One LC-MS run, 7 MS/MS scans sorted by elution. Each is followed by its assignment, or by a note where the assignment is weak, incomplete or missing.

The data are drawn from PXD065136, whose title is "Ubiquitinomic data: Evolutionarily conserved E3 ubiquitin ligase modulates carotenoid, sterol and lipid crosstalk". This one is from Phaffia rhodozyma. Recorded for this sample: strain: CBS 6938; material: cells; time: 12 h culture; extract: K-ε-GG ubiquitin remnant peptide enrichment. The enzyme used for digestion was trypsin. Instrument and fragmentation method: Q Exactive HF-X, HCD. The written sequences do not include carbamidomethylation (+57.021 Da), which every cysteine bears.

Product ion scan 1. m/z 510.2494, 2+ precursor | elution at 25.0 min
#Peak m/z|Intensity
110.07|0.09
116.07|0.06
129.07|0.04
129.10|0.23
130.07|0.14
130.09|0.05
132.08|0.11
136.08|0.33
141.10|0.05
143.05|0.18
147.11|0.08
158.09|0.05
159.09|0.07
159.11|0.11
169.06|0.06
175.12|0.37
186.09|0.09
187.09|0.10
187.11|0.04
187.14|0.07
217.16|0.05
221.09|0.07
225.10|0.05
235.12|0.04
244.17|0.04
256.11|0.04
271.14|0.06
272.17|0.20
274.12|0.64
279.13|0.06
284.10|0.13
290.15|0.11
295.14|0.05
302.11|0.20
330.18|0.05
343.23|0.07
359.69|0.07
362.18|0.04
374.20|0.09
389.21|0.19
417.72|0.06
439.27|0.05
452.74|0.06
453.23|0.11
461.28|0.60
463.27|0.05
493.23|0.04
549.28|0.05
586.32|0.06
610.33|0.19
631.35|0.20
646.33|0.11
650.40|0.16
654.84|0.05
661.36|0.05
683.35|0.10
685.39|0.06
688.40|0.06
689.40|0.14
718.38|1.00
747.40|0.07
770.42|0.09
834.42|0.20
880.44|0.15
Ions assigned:
175.12  y1 +R
290.15  y2 +D
389.21  y3 +V
631.35  y4 +K[+114.0429]
718.38  y5 +S
359.69  y5++
452.74  y6++ +W
302.11  b2 +DW
158.09  y1-NH3
284.10  b2-H2O
274.12  a2
159.09  W immonium
Likeliest peptide: DWSK[+114.0429]VDR (confidence 95%)
Modifications: a diglycine remnant of ubiquitin on K4
Calculated mass: 1018.4832 Da
Precursor error: +1.0 ppm
Explained intensity: 37%
Cleavages seen: 6 of 6

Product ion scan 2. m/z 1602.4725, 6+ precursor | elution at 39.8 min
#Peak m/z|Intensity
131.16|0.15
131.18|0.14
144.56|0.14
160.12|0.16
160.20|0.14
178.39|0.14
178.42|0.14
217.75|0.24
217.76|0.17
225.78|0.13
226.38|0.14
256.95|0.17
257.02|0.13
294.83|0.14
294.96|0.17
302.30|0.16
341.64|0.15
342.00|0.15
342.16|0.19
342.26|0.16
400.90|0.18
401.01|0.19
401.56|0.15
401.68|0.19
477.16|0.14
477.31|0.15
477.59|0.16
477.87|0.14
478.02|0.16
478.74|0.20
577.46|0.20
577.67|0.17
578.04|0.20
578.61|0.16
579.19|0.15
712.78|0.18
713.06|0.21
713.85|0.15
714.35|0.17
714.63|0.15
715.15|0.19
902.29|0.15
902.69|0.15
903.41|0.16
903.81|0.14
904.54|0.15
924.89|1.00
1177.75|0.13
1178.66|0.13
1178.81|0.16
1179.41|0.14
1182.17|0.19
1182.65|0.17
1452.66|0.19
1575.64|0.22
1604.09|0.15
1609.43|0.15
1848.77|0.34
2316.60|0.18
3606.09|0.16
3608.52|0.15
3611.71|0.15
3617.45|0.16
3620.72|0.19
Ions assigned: none
Likeliest peptide: no reliable match

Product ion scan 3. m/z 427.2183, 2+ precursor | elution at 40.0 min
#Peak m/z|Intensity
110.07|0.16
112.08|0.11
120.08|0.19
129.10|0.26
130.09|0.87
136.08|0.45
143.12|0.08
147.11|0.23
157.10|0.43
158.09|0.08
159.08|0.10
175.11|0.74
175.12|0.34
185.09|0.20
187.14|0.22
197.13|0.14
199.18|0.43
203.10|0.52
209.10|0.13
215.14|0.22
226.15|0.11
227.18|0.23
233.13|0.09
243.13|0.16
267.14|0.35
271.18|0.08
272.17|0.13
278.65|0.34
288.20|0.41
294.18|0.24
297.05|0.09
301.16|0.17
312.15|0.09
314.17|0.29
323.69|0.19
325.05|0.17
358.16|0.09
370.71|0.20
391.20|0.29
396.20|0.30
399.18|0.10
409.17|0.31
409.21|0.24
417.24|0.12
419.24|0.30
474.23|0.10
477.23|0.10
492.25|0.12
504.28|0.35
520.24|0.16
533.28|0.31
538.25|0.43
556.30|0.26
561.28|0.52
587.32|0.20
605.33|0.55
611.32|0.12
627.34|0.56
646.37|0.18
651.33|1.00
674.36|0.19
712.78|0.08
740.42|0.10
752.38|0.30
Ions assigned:
147.11  y1 +K
243.13  b2 +LE
314.17  b3 +A
477.23  b4 +Y
129.10  y1-H2O
130.09  y1-NH3
215.14  a2
136.08  Y immonium
Likeliest peptide: LEAYETK (confidence 30%)

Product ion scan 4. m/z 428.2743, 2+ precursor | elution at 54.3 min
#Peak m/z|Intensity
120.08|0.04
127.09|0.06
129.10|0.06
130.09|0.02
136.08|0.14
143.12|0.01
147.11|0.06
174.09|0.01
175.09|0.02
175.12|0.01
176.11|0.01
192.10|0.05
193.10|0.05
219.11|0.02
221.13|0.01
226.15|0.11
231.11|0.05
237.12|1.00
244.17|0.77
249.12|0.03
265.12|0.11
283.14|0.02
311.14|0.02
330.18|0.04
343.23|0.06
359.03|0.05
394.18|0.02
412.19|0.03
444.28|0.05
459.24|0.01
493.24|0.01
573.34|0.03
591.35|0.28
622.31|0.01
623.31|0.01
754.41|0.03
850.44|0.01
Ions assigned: none
Likeliest peptide: unidentified
Several fragments fit a peptide of similar m/z: TYFTVPK, 2+, precursor 428.23. Ions: y1 147.11, y2 244.17, b2 265.12, y3 343.23, b3 412.19, y4 444.28, y5 591.35, y6 754.41

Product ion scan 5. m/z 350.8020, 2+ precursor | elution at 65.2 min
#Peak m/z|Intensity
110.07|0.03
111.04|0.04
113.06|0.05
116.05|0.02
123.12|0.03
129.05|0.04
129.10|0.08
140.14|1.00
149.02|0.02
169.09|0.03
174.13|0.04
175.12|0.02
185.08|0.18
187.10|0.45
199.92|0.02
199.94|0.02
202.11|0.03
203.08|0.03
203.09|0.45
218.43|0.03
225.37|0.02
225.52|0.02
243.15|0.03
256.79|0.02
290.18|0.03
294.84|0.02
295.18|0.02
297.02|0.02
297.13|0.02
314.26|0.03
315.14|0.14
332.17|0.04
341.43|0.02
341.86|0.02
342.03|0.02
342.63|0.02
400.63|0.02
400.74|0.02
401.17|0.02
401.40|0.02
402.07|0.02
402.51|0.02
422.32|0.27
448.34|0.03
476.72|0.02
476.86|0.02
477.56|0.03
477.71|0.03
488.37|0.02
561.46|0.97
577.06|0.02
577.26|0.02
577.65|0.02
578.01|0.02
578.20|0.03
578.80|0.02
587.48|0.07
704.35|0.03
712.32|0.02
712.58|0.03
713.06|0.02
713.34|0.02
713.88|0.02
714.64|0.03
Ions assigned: none
Likeliest peptide: no peptide assigned

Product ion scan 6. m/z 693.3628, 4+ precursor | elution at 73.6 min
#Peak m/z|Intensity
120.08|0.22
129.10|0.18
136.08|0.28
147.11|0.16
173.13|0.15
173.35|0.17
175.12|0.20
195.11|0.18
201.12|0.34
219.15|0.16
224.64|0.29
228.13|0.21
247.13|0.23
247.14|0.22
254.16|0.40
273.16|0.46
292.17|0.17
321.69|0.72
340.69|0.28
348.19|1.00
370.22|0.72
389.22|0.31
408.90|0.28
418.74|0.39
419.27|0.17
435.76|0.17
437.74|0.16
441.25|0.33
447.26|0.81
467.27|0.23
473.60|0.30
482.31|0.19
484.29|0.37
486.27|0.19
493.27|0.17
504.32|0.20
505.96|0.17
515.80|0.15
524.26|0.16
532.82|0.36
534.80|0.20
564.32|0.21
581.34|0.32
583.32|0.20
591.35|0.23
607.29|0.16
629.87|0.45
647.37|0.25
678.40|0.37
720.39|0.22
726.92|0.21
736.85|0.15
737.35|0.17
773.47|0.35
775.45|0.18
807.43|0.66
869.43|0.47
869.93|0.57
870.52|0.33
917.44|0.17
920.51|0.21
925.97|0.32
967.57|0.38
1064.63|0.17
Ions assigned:
147.11  y1 +K
504.32  y4 +PFL
591.35  y5 +S
720.39  y6 +E
807.43  y7 +S
920.51  y8 +L
736.85  b14++
869.43  b17++ +PPA
925.97  b18++ +L
129.10  y1-H2O
120.08  F immonium
737.35  b14++ 13C
869.93  b17++ 13C
Likeliest peptide: WAGHSSTPKPHSQAPPALLSESPFLK (confidence 90%)
Modifications: none
Calculated mass: 2769.4238 Da
Precursor error: -0.6 ppm
Explained intensity: 20%
Cleavages seen: 8 of 25

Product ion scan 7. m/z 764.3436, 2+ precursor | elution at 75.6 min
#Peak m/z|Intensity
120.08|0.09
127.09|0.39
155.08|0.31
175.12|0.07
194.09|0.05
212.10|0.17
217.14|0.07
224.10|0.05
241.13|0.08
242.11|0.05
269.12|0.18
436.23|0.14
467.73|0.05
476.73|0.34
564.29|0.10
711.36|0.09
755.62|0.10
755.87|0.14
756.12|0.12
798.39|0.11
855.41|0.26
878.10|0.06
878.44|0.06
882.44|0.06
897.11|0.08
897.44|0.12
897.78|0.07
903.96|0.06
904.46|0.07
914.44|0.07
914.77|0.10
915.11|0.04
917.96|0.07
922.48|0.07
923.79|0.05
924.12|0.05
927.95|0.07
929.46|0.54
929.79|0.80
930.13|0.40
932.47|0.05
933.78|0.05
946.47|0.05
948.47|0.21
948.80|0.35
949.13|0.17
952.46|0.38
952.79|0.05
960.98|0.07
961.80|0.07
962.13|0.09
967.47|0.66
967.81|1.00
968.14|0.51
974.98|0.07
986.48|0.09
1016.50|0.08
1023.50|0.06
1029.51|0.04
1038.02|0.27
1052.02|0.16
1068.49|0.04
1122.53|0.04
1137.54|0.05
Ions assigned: none
Likeliest peptide: no reliable match